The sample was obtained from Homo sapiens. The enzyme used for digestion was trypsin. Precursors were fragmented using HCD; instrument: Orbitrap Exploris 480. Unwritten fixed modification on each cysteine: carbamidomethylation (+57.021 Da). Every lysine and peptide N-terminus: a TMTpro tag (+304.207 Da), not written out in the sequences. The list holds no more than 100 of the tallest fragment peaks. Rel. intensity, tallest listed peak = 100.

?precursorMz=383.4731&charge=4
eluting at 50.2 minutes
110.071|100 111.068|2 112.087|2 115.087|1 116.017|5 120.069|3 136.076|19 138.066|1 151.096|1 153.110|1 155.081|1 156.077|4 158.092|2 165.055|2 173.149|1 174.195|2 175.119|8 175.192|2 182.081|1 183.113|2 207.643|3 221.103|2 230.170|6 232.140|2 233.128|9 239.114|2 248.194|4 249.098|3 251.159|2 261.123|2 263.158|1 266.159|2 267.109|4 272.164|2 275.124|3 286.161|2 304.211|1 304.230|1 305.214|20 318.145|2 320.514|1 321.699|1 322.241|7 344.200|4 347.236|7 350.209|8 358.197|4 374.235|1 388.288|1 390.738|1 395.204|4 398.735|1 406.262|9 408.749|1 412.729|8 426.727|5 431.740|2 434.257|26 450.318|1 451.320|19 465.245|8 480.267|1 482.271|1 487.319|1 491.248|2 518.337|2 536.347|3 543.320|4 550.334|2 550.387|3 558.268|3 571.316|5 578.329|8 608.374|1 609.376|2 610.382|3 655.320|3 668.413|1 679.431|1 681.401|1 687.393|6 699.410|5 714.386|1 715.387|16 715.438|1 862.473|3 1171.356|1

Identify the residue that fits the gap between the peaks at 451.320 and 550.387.
Gap 99.067: valine (V), residue mass 99.068.

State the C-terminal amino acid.
K (lysine).

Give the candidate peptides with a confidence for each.
CLHHEVK (confident, 99%)

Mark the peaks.
110.071,immonium H
305.214,whole tag
451.320,y1
715.387,b3
578.329,b2
465.245,b1
687.393,a3
426.727,b4²⁺
358.197,b3²⁺
267.109,internal HE
249.098,internal HE-H2O
550.387,y2
275.124,internal HH
491.248,b5²⁺
550.334,a2
239.114,internal HE-CO
408.749,y4²⁺
679.431,y3

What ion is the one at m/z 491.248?
The m/z 491.248 peak is b5²⁺, meaning the first 5 residues (CLHHE), charge 2+.

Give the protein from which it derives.
Rab GTPase-binding effector protein 2 (RABEP2, Q9H5N1), residues 372 to 378.

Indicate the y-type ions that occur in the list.
y1, y2, y3 and y4.

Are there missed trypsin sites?
None.